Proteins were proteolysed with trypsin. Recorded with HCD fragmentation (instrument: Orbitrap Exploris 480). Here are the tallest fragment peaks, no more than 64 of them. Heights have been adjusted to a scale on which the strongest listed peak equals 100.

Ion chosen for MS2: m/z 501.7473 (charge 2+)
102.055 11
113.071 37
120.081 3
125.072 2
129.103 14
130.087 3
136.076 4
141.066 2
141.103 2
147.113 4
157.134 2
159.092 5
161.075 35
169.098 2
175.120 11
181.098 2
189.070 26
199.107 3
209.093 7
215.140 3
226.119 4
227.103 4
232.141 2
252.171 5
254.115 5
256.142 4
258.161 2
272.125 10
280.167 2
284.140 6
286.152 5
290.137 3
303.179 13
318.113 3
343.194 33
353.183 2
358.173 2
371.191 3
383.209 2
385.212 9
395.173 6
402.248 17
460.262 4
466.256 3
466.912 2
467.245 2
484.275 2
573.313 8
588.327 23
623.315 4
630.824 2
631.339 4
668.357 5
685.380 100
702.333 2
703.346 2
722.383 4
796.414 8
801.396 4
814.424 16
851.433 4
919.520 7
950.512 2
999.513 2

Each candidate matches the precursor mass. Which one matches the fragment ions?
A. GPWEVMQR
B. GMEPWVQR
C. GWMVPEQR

Option B.

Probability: 0.99
Peaks accounted for:
102.06: immonium E
159.09: immonium W
161.08: a2+
175.12: y1+
189.07: b2+
199.11: EP-CO internal
209.09: EP-H2O internal
227.10: EP internal
284.14: PW internal
286.15: y2-NH3+
303.18: y2+
318.11: b3+
343.19: y5++
383.21: PWV internal
402.25: y3+
588.33: y4+
668.36: y5-NH3+
685.38: y5+
796.41: y6-H2O+
814.42: y6+